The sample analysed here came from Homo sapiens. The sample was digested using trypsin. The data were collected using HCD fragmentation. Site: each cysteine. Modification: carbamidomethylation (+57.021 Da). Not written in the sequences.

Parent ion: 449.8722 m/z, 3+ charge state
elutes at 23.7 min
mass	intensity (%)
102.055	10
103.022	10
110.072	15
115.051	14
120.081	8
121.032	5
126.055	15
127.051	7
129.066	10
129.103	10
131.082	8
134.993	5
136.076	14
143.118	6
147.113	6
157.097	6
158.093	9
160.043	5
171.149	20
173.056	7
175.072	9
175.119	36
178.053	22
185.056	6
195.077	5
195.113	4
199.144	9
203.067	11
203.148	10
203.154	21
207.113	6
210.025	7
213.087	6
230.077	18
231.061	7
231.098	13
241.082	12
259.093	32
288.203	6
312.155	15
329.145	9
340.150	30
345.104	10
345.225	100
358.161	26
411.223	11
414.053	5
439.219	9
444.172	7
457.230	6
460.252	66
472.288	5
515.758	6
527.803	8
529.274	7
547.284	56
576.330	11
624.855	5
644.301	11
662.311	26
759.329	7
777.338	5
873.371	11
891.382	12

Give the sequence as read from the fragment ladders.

Precursor at m/z 449.8722 and 3+, hence neutral mass 1346.595 Da.

In the y series, reading runs from the C-terminus and begins at water plus a proton (19.018):
y1 175.119: +156.101 = R
y2 288.203: +113.084 = L/I
y3 345.225: +57.022 = G
y4 460.252: +115.027 = D
y5 547.284: +87.032 = S
y6 662.311: +115.027 = D
y7 777.338: +115.027 = D
y ion 891.382: +114.044 = possibly N, or G + G
Step from the last y ion to MH+: 456.22 = a stretch of undetermined residues

b ions read from the N-terminal end; the starting point is a proton (1.007):
b2 259.093: +258.086 = possibly E + E
b3 358.161: +99.068 = V
b4 457.230: +99.069 = V

These singly charged ions give only part of the sequence: [gap 258.086]VV[gap 114.044]DDSDGLR. I and L are not distinguished.

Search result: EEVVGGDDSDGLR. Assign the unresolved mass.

258.086: EE, 258.085 by calculation
114.044: GG, 114.043 by calculation
The peptide's calculated mass is 1346.595 Da.

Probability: 99%
Fragment matches:
m/z 102.055: a1
m/z 115.051: int. GG
m/z 129.103: int. VG-28
m/z 157.097: int. VG
m/z 158.093: y1-17
m/z 171.149: int. VV-28
m/z 173.056: int. GD
m/z 175.072: int. DS-28
m/z 175.119: y1
m/z 185.056: int. DS-18
m/z 199.144: int. VV
m/z 203.067: int. DS
m/z 230.077: int. GGD
m/z 231.061: int. DD
m/z 231.098: a2
m/z 241.082: b2-18
m/z 259.093: b2
m/z 288.203: y2
m/z 329.145: int. VGGD
m/z 340.150: b3-18
m/z 345.104: int. GGDD
m/z 345.225: y3
m/z 358.161: b3
m/z 439.219: b4-18
m/z 457.230: b4
m/z 460.252: y4
m/z 529.274: y5-18
m/z 547.284: y5
m/z 644.301: y6-18
m/z 662.311: y6
m/z 759.329: y7-18
m/z 777.338: y7
m/z 873.371: y9-18
m/z 891.382: y9